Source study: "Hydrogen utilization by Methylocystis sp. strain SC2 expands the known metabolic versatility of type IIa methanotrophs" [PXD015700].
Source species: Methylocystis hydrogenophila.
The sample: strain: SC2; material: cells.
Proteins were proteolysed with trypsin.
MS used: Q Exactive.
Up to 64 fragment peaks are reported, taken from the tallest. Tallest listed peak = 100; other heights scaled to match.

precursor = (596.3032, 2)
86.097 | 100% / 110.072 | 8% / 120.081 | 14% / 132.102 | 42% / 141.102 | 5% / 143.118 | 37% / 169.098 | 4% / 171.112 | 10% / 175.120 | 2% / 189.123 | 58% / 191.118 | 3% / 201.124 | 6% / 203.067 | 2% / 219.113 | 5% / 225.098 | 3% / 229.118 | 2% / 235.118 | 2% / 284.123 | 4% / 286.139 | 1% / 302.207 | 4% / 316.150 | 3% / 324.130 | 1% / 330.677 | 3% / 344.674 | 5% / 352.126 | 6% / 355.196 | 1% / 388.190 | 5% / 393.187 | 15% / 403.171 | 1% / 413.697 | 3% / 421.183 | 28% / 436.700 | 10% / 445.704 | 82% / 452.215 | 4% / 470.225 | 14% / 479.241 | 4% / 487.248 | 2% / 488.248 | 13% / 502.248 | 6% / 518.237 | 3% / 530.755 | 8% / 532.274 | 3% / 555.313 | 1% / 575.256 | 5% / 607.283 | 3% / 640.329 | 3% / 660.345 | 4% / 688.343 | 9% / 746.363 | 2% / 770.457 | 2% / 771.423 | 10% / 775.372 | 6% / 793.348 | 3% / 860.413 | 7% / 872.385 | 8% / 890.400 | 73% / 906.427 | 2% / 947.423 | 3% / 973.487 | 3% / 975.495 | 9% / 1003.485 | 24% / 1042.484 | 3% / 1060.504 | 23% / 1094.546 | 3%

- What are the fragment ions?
  immonium L/I: 86.10
immonium H: 110.07
y1: 132.10
a2: 141.10
b2: 169.10
y2-H2O: 171.11
y2: 189.12
internal LS: 201.12
internal SD: 203.07
internal DL: 229.12
internal HP: 235.12
b3: 284.12
internal DLG: 286.14
y3: 302.21
internal LSD: 316.15
internal ADH: 324.13
b7++: 344.67
internal PGLS: 355.20
b8++: 388.19
a4: 393.19
b4-H2O: 403.17
b4: 421.18
b9-H2O++: 436.70
b9++: 445.70
internal PGLSD: 470.23
b10++: 502.25
b5: 518.24
b11++: 530.76
b6: 575.26
a7: 660.35
b7: 688.34
y8: 771.42
b8: 775.37
b9-H2O: 872.39
b9: 890.40
a10: 975.50
b10: 1003.49
b11: 1060.50
y11: 1094.55

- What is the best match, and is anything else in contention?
  PADHPGLSDLGL
Match probability: 90%
Next best: FALNDVIEDR - 5%
Different peptides fit this precursor.